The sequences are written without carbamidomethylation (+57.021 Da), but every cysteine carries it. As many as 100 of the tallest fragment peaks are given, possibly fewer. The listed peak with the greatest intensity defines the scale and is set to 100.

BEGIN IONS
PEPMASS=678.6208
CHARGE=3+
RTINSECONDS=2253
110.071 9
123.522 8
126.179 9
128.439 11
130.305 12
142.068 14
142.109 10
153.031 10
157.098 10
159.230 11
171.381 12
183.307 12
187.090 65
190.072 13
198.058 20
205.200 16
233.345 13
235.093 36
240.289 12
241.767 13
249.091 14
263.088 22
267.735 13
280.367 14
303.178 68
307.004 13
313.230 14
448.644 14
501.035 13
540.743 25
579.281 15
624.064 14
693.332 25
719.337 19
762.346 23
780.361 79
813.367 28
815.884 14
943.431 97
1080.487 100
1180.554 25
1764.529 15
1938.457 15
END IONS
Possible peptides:
1) MMM(ox)TSGEAVHYSGAFDAGR (0.85)
2) another sequence or form (0.15)
Precursor mass error: -1.7 ppm | Explained intensity: 50% | Cleavages seen: 7 of 18 | Source protein: ADP/ATP translocase (BJF96_g4084, A0A2J8CXR0) | Protein positions: 247-265 | Organism: Verticillium dahliae | Observed mass: 2032.841 Da | Order not fixed by the main ion series: M3-T4, S5-V9, G13-D16, A17-R19
Assignments: immonium H at 110.071 | a2 at 235.093 | int M(ox)T at 249.091 | b2 at 263.088 | y3 at 303.178 | y10^2 at 540.743 | y7 at 693.332 | y15^2 at 762.346 | y8 at 780.361 | y9 at 943.431 | y10 at 1080.487

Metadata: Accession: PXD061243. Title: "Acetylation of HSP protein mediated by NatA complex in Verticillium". The sample derives from Verticillium dahliae. Conditions of this sample: strain: Vd592; material: mycelium. The digestion used trypsin. MS/MS on Q Exactive, fragmentation by HCD.